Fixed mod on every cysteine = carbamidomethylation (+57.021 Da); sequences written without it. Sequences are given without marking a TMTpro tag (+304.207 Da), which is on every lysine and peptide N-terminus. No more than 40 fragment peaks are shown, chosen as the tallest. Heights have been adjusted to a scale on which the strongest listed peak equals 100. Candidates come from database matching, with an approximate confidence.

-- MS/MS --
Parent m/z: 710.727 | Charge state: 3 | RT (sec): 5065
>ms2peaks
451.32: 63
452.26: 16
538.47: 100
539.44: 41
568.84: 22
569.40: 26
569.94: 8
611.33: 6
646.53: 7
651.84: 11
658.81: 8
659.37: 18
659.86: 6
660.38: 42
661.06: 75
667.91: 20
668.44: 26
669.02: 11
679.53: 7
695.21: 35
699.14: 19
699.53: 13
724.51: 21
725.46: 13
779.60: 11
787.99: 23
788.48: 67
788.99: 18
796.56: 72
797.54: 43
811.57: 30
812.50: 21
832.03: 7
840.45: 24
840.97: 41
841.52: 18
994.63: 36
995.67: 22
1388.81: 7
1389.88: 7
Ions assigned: y1 at 451.32, y1 M+1 at 452.26, y2 at 538.47, y2 M+1 at 539.44, y7++ at 568.84, b10++ at 660.38, y9++ at 667.91, b11-H2O++ at 695.21, y3 at 724.51, y3 M+1 at 725.46, b12-H2O++ at 787.99, b5 at 796.56, b5 M+1 at 797.54, y4 at 811.57, b13++ at 840.45, b7 at 994.63, b7 M+1 at 995.67, b11-H2O at 1388.81, b11-H2O M+1 at 1389.88
Assignment: IASGYPTPDISWSK
Confidence: 0.90
Formula: C86[13C]14H154N18[15N]4O28 | Matched intensity: 60% | Backbone bonds with an ion: 6 of 13 | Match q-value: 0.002 | Protein: Basement membrane-specific heparan sulfate proteoglycan core protein (HSPG2, P98160) | Protein positions: 3597-3610 | Organism: Homo sapiens

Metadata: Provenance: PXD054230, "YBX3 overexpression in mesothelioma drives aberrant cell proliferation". The sample originates from Homo sapiens. Recorded for this sample: material: cultured cells; extract: OOPS interface (RNA-bound proteins); mixed conditions: mesothelioma patient-derived cell lines 7T, 8T, 13T and healthy primary control cells. Protease used: trypsin. For these measurements the instrument was Orbitrap Fusion Lumos and fragmentation was done by CID. Fragment m/z values are accurate only to about 0.5.